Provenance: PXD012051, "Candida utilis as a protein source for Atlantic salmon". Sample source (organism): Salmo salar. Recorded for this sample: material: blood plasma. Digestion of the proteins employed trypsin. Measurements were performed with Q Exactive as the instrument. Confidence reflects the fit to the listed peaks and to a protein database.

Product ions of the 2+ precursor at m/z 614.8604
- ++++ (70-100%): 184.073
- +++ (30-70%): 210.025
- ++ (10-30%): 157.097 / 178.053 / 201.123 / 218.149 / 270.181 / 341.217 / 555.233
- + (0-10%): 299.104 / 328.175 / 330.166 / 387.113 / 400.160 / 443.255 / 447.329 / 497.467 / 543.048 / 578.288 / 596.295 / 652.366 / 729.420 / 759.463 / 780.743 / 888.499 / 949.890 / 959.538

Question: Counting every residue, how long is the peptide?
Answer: The peptide is 11 residues long.

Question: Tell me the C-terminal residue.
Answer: Alanine [A].

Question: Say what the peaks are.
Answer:
218.149: y2
759.463: y7
888.499: y8
959.538: y9
157.097: b1
270.181: b2
341.217: b3
201.123: y2-NH3
652.366: b6-H2O
330.166: internal ESI

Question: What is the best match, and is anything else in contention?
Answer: (carb)-LLAESIELVKA - 0.85

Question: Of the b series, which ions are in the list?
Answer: b1, b2 and b3.

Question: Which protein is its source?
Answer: Albumin 2-like (LOC106570911, A0A1S3M7K5), residues 598 to 608.